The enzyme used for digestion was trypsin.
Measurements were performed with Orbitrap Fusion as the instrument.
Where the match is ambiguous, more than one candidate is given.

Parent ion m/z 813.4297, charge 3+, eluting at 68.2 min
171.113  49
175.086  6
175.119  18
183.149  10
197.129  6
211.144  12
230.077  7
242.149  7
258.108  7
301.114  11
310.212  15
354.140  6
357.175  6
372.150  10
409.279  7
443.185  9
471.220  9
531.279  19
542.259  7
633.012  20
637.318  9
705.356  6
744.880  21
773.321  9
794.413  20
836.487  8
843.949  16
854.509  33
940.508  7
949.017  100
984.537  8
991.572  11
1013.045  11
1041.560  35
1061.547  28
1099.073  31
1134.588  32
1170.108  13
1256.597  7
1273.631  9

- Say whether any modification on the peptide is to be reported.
  None to report.

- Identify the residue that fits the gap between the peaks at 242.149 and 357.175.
  The gap equals 115.026 and corresponds to aspartate (D), which has a residue mass of 115.027.

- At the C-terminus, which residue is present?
  Arginine (R).

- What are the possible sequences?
  VAADGGAPIVVSKPDSPQAEAFRR
Certainty: secure, 99%
Could also be: nothing close

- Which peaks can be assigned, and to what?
  175.119 y1
1061.547 y9
531.279 y9++
1273.631 y11
637.318 y11++
744.880 y13++
794.413 y14++
843.949 y15++
949.017 y17++
984.537 y18++
1013.045 y19++
1041.560 y20++
1099.073 y21++
1134.588 y22++
1170.108 y23++
171.113 b2
242.149 b3
357.175 b4
471.220 b6
542.259 b7
1256.597 y11-NH3
940.508 y17-NH3++
183.149 int. PI-CO
211.144 int. PI
230.077 int. DGG
258.108 int. AAD
301.114 int. ADGG
310.212 int. PIV
409.279 int. PIVV

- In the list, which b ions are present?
  b2, b3, b4, b6 and b7.

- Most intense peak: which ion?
  Peak m/z 949.017 -> y17++: the last 17 residues (PIVVSKPDSPQAEAFRR), charge 2+.

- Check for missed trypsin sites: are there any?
  Yes: after R23 (1 in all).

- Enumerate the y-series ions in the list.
  y1, y9, y11, y13, y14, y15, y17, y18, y19, y20, y21, y22 and y23.